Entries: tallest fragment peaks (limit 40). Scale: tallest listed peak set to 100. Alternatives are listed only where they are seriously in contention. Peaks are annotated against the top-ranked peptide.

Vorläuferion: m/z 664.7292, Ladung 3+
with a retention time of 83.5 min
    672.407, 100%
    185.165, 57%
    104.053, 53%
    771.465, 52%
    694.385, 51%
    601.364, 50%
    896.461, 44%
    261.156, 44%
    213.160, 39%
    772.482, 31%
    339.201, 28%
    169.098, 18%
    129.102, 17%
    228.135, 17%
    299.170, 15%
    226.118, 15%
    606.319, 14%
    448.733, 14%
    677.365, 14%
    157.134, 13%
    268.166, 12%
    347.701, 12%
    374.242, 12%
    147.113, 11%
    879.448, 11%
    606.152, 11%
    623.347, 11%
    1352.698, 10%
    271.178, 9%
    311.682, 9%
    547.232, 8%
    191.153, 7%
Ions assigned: 147.113 -> y1 +K | 261.156 -> y2 +N | 374.242 -> y3 +L | 601.364 -> y6 +GGL | 672.407 -> y7 +A | 771.465 -> y8 +V | 213.160 -> b2 +LV | 129.102 -> y1-H2O | 185.165 -> a2 | 169.098 -> internal PA | 228.135 -> internal LN | 268.166 -> internal VPA | 299.170 -> internal AGGL | 339.201 -> internal PAVA | 104.053 -> immonium M
Proposed sequence: LVPAVALGNAMAIVAGGLLNK
Est. probability: 90%
Modified residues: none
Chemical formula: C90H158N24O24S
Theoretical neutral mass: 1991.1602 Da
Precursor error: +2.8 ppm
From protein: CCS family citrate carrier protein (TPE_0246, S5ZJM0)
Residues: 209-229
Precursor neutral mass: 1991.166 Da
Residues the ladder does not order: L1-V2, P3-I13, G16-L18

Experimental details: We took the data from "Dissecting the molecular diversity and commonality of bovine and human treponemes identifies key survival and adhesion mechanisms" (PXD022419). Conditions of this sample: organism: Treponema pedis; material: cell pellet. Digestion was done with trypsin. MS/MS acquired on Q Exactive.